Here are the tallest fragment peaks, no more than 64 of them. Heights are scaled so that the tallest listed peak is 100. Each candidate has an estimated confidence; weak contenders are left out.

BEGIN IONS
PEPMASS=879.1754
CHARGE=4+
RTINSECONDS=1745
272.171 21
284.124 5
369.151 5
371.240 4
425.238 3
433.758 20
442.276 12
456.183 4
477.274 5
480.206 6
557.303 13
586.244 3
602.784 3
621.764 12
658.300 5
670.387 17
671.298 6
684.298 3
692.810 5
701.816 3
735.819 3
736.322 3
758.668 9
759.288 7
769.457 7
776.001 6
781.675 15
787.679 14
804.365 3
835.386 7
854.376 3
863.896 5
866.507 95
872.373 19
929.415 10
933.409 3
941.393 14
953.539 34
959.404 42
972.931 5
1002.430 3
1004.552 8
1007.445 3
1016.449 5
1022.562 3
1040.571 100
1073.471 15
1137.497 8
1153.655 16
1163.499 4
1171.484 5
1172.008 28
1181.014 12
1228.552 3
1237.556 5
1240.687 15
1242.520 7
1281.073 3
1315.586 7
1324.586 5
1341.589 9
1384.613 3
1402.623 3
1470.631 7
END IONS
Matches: {"SSGHSSSELSPDAVEKAGMSSNQSISSPVLDAVPR": 0.99}
Modified residues: none
Error: +1.0 ppm
Intensity explained: 91%
Species: Homo sapiens
Observed mass: 3512.672 Da
Order not shown by the fragments: S1-H4, S6-E8, P11-D12, K16-A17, P34-R35
Marked peaks:
y2 272.171
int. PDA 284.124
b4 369.151
y3 371.240
int. PVLD 425.238
y8++ 433.758
y4 442.276
b5 456.183
y9++ 477.274
b10++ 480.206
y5 557.303
b12++ 586.244
b13++ 621.764
y6 670.387
b14++ 671.298
b15++ 735.819
b15++ isotope 736.322
b23+++ 758.668
b8 759.288
y7 769.457
b24+++ 787.679
b17++ 835.386
b26+++ 854.376
b18++ 863.896
y8 866.507
b9 872.373
b19++ 929.415
b10-H2O 941.393
y9 953.539
b10 959.404
b20++ 972.931
b21-H2O++ 1007.445
b21++ 1016.449
y10-H2O 1022.562
y10 1040.571
b22++ 1073.471
b23++ 1137.497
y11 1153.655
b12 1171.484
b24-H2O++ 1172.008
b24++ 1181.014
b25-H2O++ 1228.552
b25++ 1237.556
y12 1240.687
b13 1242.520
b26++ 1281.073
b27-H2O++ 1315.586
b27++ 1324.586
b14 1341.589
b15 1470.631

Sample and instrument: Sample origin: Homo sapiens. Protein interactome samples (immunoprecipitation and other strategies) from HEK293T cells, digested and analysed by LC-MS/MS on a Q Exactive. The sample: strain: HEK293T; material: cells. Peptides were produced with trypsin as the protease. Method used for fragmentation: HCD.